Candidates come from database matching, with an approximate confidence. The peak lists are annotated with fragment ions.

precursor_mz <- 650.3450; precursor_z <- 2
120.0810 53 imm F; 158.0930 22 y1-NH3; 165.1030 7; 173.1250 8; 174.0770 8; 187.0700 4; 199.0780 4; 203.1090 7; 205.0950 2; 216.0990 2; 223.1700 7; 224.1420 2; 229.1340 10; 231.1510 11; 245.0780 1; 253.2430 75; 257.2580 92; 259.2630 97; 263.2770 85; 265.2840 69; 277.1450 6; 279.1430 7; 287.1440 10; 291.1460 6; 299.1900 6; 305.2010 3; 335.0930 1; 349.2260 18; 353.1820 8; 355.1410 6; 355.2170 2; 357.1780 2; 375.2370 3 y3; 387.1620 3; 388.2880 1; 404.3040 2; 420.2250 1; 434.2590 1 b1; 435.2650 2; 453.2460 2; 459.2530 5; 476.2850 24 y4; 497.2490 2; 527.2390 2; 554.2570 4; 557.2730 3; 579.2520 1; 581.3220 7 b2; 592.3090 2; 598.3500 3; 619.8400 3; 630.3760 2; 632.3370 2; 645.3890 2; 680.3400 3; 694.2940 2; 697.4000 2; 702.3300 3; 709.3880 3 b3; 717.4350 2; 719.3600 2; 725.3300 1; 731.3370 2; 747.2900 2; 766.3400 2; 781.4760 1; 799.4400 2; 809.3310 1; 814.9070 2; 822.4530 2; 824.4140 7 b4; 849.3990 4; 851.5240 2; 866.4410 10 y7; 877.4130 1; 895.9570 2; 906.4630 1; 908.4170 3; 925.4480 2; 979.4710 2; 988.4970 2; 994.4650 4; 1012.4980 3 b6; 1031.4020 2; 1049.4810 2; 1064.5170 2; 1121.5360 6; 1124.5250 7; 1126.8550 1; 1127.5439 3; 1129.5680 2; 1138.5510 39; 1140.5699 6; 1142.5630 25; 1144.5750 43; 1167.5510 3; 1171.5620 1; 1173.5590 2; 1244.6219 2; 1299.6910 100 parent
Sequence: [TMTpro]-EFQDTSLR
Certainty: 0.99
Modified residues: a TMTpro tag on the N-terminus | Formula: C50[13C]7H91N13[15N]2O19 | Share of listed intensity explained: 23% | Backbone bonds with an ion: 6 of 7 | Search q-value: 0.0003 | Precursor neutral mass: 1298.675 Da | Order not shown by the fragments: L7-R8

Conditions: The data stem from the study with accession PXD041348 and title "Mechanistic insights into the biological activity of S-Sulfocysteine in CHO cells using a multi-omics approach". Species: Cricetulus griseus. Experimental condition: run type: fraction series; strain: CHO-K1 GS; material: cells; extract: tryptic peptides, high pH reversed-phase fraction; fraction: fraction 1. Protein cleavage by trypsin. Acquired on timsTOF Pro.